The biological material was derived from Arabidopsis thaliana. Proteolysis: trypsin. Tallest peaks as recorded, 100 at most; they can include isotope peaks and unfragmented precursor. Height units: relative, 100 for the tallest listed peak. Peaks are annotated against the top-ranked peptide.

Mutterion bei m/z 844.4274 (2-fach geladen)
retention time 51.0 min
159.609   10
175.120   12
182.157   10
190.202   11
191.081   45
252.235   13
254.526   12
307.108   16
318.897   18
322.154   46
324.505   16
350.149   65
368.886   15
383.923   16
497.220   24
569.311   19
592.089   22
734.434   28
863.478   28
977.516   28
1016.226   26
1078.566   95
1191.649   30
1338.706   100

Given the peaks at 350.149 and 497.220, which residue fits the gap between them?
The residue mass of phenylalanine (F) is 147.068, which matches the gap of 147.071.

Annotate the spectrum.
mz,ion
175.12,y1 +R
734.43,y6
863.48,y7 +E
977.52,y8 +N
1078.57,y9 +T
1191.65,y10 +L
1338.71,y11 +F
350.15,b2 +YW
497.22,b3 +F
322.15,a2

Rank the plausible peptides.
- YWFLTNEGIEFLR, probability 0.99

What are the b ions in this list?
b2 and b3.

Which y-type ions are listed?
y1, y6, y7, y8, y9, y10 and y11.

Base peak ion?
The peak at m/z 1338.706 is the ion y11, which here means the last 11 residues (FLTNEGIEFLR), charge 1+.